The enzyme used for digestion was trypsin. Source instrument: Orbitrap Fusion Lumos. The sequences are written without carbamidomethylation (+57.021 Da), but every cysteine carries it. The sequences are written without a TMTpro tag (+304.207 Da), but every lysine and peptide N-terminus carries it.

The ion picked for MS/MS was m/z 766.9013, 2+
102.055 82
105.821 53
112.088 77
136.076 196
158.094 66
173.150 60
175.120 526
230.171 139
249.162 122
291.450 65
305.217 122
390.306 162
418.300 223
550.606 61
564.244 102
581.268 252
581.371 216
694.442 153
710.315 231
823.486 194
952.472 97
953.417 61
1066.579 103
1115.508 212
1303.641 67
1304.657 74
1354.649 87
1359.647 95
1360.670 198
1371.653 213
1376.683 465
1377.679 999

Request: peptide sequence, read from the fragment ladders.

For precursor m/z 766.9013 and charge 2+: neutral mass 1531.788 Da.

y-ion series, C-terminus onward, starting at 19.018 (water plus a proton):
y1 175.120: +156.102 = R
y? 581.268: +406.148 = a gap, not read here
y? 710.315: +129.047 = E
y? 1115.508: +405.193 = a gap, not read here
Subtract the last y ion from the whole peptide (MH+): 417.29 = L/I with the terminal +304.21

For the b series, read from the N-terminus and start from a proton (1.007):
b1 418.300: +417.293 = L/I with the terminal +304.21
b2 581.371: +163.071 = Y
b3 694.442: +113.071 = L/I
b4 823.486: +129.044 = E
b6 1066.579: +243.093 = a gap that fits D + Q, or E + N, or G + W (order open)
From the last b ion to the whole peptide (MH+, less water): 448.21 = a gap, not read here

The complement of y 581.268 lies 114.04 from b 1066.579: N
The complement of y 175.120 lies 292.10 from b 1066.579: a gap that fits E + Y (order open)

That gives LYLEEN[gap 292.10]R; these steps do not settle the rest. L is written for L/I.

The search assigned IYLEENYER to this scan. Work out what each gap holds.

YE accounts for the 292.10 gap (calc. 292.106).
Calculated mass 1531.784 Da; observed 1531.788 Da.

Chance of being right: 0.99
Identified fragments: 102.055 (imm. E), 112.088 (imm. R-NH3), 136.076 (imm. Y), 158.094 (y(1)-NH3), 175.120 (y(1)), 305.217 (intact tag), 390.306 (a(1)), 418.300 (b(1)), 564.244 (y(4)-NH3), 581.268 (y(4)), 581.371 (b(2)), 694.442 (b(3)), 710.315 (y(5)), 823.486 (b(4)), 1066.579 (b(6)), 1115.508 (y(8))